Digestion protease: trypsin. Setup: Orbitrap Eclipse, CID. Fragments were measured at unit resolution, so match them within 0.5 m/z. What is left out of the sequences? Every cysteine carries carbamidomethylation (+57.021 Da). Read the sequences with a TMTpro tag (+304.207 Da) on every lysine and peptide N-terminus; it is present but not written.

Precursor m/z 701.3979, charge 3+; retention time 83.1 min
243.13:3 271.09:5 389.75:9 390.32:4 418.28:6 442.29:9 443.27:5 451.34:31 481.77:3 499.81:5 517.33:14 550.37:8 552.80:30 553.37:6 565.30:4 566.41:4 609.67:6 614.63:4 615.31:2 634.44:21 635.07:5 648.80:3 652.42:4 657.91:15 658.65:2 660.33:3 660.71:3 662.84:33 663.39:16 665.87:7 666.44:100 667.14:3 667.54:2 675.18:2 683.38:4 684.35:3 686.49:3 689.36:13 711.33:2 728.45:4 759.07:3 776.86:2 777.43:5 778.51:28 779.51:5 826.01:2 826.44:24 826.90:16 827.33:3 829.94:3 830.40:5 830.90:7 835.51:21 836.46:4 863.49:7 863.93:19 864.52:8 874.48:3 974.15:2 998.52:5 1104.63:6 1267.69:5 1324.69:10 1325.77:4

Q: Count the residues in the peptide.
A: 15 residues.

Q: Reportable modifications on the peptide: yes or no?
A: No, nothing to report.

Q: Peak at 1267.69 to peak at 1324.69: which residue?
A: Taking the difference yields 57.00, in agreement with glycine (G), residue mass 57.02.

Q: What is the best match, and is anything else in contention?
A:
#1 AGSDLTLAAYGPMVK (confident)

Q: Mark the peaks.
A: y1 +K = 451.34; y2 +V = 550.37; y4 +PM = 778.51; y4^2 = 389.75; y5 +G = 835.51; y5^2 = 418.28; y6 +Y = 998.52; y6^2 = 499.81; y14^2 = 863.93; b7^2 = 481.77; b8^2 +A = 517.33; b9 +A = 1104.63; b9^2 = 552.80; b10 +Y = 1267.69; b10^2 = 634.44; b11 +G = 1324.69; b11^2 = 662.84; b13^2 +PM = 776.86; b14^2 or y13-H2O^2 = 826.44; y4 iso1 = 779.51; y5 iso1 = 836.46; b11 iso1 = 1325.77

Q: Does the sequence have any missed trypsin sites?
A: It has none.